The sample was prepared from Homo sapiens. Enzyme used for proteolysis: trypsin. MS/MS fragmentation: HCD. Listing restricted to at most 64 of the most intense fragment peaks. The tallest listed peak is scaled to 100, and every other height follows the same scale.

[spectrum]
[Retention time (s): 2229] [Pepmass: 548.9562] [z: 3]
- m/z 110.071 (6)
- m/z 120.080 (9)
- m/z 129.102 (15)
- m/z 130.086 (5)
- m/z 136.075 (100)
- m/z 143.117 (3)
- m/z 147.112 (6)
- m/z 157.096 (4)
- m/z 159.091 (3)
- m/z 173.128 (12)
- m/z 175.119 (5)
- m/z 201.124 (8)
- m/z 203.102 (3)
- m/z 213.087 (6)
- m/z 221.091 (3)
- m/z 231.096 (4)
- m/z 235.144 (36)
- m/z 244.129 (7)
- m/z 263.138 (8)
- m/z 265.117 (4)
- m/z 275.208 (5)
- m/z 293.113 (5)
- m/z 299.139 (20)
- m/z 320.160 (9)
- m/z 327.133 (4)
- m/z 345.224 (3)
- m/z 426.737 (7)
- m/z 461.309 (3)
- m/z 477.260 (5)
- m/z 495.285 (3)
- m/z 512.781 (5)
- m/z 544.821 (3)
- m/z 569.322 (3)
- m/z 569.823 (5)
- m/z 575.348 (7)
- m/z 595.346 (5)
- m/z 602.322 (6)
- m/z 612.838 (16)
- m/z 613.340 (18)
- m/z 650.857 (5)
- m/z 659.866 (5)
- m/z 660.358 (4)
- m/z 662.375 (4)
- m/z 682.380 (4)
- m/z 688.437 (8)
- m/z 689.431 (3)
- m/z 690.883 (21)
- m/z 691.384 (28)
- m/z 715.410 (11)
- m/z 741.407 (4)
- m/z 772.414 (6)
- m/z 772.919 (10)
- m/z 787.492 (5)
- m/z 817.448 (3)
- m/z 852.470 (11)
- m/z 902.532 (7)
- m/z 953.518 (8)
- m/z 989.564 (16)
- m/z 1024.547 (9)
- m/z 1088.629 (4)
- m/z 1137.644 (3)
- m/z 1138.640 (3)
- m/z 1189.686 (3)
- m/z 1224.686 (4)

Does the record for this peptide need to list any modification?
No modification to report.

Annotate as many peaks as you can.
147.112 → y1
275.208 → y2
461.309 → y4
575.348 → y5
688.437 → y6
787.492 → y7
902.532 → y8
989.564 → y9
495.285 → y9++
1088.629 → y10
544.821 → y10++
1189.686 → y11
595.346 → y11++
659.866 → y12++
741.407 → y13++
327.133 → b2
129.102 → y1-H2O
130.086 → y1-NH3
650.857 → y12-H2O++
299.139 → a2
136.075 → imm. Y

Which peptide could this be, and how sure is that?
#1 YYETVSDVLNSVKK (prob. 99%)

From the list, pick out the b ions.
b2.

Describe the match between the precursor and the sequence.
The m/z calculates to 548.9542, so the error is +3.7 ppm.

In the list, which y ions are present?
y1, y2, y4, y5, y6, y7, y8, y9, y10, y11, y12 and y13.

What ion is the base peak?
The signal at m/z 136.075 is annotated imm. Y: the immonium ion of tyrosine.